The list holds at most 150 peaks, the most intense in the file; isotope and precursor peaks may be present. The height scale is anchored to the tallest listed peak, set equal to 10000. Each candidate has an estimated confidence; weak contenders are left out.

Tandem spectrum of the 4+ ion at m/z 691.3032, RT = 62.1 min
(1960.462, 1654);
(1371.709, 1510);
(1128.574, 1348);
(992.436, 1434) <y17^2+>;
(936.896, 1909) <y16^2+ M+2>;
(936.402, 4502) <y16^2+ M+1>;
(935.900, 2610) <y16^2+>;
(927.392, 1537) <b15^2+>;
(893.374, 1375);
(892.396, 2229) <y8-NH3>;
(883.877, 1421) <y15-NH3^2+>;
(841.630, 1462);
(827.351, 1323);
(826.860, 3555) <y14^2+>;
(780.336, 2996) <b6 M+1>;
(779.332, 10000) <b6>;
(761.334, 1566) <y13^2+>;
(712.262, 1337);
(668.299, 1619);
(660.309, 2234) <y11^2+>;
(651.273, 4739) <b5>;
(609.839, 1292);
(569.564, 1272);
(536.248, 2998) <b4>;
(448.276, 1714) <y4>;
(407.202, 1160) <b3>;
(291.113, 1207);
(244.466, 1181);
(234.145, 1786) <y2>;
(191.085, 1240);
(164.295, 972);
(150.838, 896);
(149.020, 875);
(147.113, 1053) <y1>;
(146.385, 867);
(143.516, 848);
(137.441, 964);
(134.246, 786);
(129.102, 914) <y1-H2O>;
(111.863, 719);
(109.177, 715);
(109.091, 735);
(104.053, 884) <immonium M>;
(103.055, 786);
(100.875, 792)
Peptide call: RSYEDQLSMMSDHLC[Carbamidomethyl]SMNETLSK
Estimated probability: 99%
Molecular formula: C111H180N32O42S4
Theoretical neutral mass: 2761.1816 Da
Bonds covered: 12 of 22
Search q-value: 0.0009
Source protein: Protein phosphatase 1 regulatory subunit 21 (PPP1R21, Q6ZMI0)
Position in protein: 736-758

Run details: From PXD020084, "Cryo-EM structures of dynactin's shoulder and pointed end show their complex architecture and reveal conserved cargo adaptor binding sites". This sample is of Homo sapiens origin. Sample conditions: run type: fraction series; material: purified dynactin complex from brain; treatment: BS3 crosslinking; dose: 1.5 mM BS3; time: 2 hours crosslinking at 4 °C; extract: strong cation exchange crosslink enrichment; fraction: SCX fractions 20-21. Digestion was done with trypsin. Recorded on Orbitrap Fusion Lumos.